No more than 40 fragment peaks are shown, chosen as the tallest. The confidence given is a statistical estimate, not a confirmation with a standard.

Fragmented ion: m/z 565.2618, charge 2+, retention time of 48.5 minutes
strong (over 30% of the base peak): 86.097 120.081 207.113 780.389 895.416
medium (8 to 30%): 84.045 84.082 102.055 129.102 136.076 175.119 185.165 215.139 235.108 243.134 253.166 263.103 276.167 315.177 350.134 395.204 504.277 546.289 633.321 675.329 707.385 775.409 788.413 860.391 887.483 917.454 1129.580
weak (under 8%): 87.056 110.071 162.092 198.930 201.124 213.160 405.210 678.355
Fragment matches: 84.045 = imm E-H2O, 102.055 = imm E, 120.081 = imm F, 175.119 = y1, 207.113 = a2, 235.108 = b2, 263.103 = internal-FD, 276.167 = y2, 350.134 = b3, 405.210 = y3, 504.277 = y4, 633.321 = y5, 780.389 = y6, 895.416 = y7
Possible identities:
- SFDFEVETR (firm)
PTMs: none
Formula: C50H72N12O18
Theoretical neutral mass: 1128.5088 Da
Mass error: +0.3 ppm
Matched intensity: 54%
Backbone bonds with an ion: 7 of 8
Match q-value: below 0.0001
Protein: FACT complex subunit SSRP1 (A0A3Q0KPJ4)
Location: 387-395
Organism: Schistosoma mansoni
Residues whose order the peaks leave open: S1-F2
Probably co-isolated: GPARDPLPLPPSVGYR/3 at m/z 564.65, with 395.204 = y3, 678.355 = y6, 707.385 = b7, 775.409 = y7

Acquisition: The sample analysed here came from Schistosoma mansoni. Experimental condition: material: esophageal fragment; time: adult, 45 days after mouse infection. Proteins were subjected to digestion with trypsin.